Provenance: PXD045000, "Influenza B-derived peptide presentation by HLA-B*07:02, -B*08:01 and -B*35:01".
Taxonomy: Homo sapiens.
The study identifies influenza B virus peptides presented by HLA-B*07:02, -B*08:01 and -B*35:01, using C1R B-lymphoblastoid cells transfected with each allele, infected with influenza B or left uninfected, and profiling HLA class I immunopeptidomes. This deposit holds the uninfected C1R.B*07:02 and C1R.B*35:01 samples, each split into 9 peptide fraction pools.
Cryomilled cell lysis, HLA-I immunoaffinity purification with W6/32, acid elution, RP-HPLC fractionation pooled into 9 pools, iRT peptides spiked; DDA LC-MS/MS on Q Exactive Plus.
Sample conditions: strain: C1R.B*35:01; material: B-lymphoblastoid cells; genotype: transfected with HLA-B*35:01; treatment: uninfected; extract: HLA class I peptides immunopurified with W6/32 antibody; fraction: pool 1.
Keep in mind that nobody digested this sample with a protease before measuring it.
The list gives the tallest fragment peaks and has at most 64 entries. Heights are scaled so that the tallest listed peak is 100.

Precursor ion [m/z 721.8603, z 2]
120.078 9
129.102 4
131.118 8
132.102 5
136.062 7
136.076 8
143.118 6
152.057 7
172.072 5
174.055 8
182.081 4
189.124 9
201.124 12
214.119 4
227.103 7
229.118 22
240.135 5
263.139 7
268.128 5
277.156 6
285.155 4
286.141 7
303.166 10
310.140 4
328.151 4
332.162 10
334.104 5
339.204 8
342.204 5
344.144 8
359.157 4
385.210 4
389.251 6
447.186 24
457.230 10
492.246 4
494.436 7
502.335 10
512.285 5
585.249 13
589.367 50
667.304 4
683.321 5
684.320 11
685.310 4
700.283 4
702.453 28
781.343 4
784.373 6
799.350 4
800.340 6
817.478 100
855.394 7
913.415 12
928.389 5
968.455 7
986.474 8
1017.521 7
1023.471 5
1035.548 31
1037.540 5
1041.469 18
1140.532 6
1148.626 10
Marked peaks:
229.118	b2
1041.469	b9
585.249	int(PETEQ)
201.124	a2
913.415	b8
684.320	int(PETEQV)
303.166	y3
457.230	b4
189.124	y2
344.144	int(DLD)
986.474	y9
286.141	y3-NH3
968.455	y9-H2O
784.373	b7
1140.532	b10
342.204	b3
132.102	y1
1023.471	b9-H2O
683.321	b6
359.157	int(TEQ)
310.140	int(PET-H2O)
285.155	y3-H2O
328.151	int(PET)
385.210	y4-NH3
Sequence: IDLDPETEQVNGL [99%]
Theoretical neutral mass: 1441.6937 Da; Error: +8.6 ppm; From protein: C-1-tetrahydrofolate synthase, cytoplasmic (MTHFD1, P11586); Protein's organism: Homo sapiens; Measured neutral mass: 1441.706 Da; Order taken from the database: I1-D2, P5-E6